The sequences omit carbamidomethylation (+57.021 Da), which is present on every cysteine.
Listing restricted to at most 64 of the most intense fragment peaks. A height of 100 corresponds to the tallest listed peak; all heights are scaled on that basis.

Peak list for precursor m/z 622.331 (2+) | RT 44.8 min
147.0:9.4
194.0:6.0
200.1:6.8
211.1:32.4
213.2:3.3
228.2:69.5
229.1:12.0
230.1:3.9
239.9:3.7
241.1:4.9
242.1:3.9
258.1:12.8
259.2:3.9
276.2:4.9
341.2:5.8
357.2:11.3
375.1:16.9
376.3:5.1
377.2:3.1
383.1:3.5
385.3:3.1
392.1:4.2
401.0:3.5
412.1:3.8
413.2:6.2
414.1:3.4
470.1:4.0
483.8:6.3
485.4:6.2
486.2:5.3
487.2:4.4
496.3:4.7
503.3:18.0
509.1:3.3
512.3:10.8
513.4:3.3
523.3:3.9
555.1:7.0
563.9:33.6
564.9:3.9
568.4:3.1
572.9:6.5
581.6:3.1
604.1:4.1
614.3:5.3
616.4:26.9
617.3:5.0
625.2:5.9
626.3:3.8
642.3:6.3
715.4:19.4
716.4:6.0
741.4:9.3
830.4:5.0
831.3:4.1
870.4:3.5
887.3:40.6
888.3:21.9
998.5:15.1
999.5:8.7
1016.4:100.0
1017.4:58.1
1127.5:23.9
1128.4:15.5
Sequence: VQEGDVIQVEK
Assignment confidence: very strong
Other contenders: n/a
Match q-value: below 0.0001
Protein: Large ribosomal subunit protein bL21 (rplU, D6GS76)
Position in protein: 14-24
Taxon: Filifactor alocis
Order not fixed by the main ion series: none
Explained peaks: 147.0 [y1], 200.1 [a2], 211.1 [b2-NH3], 228.2 [b2], 258.1 [y2-H2O], 276.2 [y2], 357.2 [b3], 375.1 [y3], 503.3 [y4], 512.3 [b5-NH3], 513.4 [b5-NH3 isotope], 563.9 [y10-H2O^2+], 572.9 [y10^2+], 616.4 [y5], 617.3 [y5 isotope], 715.4 [y6], 716.4 [y6 isotope], 741.4 [b7], 830.4 [y7], 870.4 [y8-NH3], 887.3 [y8], 888.3 [y8 isotope], 998.5 [y9-H2O], 999.5 [y9-H2O isotope], 1016.4 [y9], 1017.4 [y9 isotope], 1127.5 [y10-NH3], 1128.4 [y10-NH3 isotope]

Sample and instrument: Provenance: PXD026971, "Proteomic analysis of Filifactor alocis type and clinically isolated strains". The sample is from Filifactor alocis. The study compares the whole proteomes of a Filifactor alocis reference strain and nine clinical oral isolates by label-free quantification, in triplicate cultures per strain. Strains carrying the RTX toxin gene ftxA are compared with strains lacking it. Sample details: material: cells; medium: fastidious anaerobe agar; time: 3 days; extract: tryptic digest (PreOmics iST). Cleaved with trypsin. Fragment spectra were generated by HCD and measured on Orbitrap Fusion. Fragments were measured at unit resolution, so match them within 0.5 m/z.